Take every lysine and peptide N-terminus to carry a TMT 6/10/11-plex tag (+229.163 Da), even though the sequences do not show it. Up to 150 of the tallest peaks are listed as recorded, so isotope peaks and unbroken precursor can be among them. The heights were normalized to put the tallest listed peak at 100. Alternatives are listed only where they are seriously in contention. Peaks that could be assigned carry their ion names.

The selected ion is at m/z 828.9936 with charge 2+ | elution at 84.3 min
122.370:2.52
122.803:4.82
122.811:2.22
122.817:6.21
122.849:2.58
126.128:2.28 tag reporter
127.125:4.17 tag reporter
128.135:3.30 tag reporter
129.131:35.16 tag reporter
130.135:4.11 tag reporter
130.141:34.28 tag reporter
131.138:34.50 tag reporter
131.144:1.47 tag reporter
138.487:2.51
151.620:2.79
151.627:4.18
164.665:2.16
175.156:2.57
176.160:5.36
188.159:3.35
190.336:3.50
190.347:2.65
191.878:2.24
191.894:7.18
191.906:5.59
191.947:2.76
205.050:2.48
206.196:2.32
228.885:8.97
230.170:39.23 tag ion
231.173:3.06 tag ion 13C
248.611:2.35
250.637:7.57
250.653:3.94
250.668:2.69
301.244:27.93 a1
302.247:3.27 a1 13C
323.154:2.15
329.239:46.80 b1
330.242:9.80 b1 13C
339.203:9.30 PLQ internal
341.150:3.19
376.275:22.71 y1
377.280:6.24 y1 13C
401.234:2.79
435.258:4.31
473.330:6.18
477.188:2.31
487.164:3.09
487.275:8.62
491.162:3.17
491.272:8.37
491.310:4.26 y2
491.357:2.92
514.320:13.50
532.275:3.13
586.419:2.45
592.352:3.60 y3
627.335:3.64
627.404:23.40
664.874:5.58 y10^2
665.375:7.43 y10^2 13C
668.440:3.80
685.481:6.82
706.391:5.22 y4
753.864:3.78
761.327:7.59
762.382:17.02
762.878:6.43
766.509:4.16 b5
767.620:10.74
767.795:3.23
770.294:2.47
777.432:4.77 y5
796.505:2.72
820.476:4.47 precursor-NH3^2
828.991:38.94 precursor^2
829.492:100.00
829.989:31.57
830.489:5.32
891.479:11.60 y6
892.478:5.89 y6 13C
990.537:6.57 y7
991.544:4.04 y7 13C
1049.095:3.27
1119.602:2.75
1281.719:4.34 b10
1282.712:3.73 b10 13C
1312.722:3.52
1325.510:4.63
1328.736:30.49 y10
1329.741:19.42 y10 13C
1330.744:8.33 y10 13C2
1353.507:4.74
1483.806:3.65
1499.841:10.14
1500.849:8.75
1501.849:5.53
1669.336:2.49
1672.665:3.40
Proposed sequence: VPLQVNANTDK
Estimated probability: 99%
PTMs: only the fixed ones | Chemical formula: C67[13C]8H127N17[15N]2O22 | Error: +6.9 ppm | Intensity explained: 51% | Backbone bonds with an ion: 8 of 10 | Measured neutral mass: 1655.973 Da

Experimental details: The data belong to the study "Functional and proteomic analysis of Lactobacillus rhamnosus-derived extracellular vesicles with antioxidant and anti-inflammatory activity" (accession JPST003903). Biological source: Lacticaseibacillus rhamnosus. Experimental condition: strain: BS-Pro-8 (KCTC 15876BP); material: bacterial vesicles (extracellular vesicles and cell-derived vesicles, pooled); method: TMT 6-plex, nano-LC C18, Orbitrap Exploris 480; tmt channels: extracellular vesicles and cell-derived vesicles. Proteins were digested with trypsin. Precursors were fragmented using HCD.